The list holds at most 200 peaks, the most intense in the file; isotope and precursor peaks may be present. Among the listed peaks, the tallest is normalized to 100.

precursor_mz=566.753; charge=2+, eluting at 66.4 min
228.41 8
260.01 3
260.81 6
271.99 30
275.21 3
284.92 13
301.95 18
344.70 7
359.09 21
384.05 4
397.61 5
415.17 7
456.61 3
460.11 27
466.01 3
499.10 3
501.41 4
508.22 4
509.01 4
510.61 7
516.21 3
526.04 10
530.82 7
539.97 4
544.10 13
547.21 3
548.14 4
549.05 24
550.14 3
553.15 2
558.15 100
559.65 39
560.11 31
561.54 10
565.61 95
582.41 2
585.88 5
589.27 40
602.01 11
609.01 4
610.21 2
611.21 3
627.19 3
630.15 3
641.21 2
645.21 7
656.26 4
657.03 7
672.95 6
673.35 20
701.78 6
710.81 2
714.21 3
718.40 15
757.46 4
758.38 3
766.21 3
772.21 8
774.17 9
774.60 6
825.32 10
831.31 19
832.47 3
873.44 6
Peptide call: WDLEETSPR
Est. probability: 99%
Other contenders: n/a
Monoisotopic mass: 1131.5197 Da
From protein: Heat shock protein, Hsp 20 family (TOL2_C16830, K0N7A5)
Order not fixed by the main ion series: W1-D2, P8-R9
Peak labels:
271.99,y2
301.95,b2
359.09,y3
415.17,b3
460.11,y4
526.04,b4-H2O
544.10,b4
589.27,y5
673.35,b5
718.40,y6
774.17,b6
831.31,y7
832.47,y7 13C

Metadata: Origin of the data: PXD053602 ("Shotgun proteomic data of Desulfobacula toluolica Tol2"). The origin of the sample is Desulfobacula toluolica Tol2. Recorded for this sample: strain: Tol2; material: cells. Cleavage enzyme: trypsin. Which instrument? Bruker Daltonics amaZon series. Fragment m/z values are accurate only to about 0.5.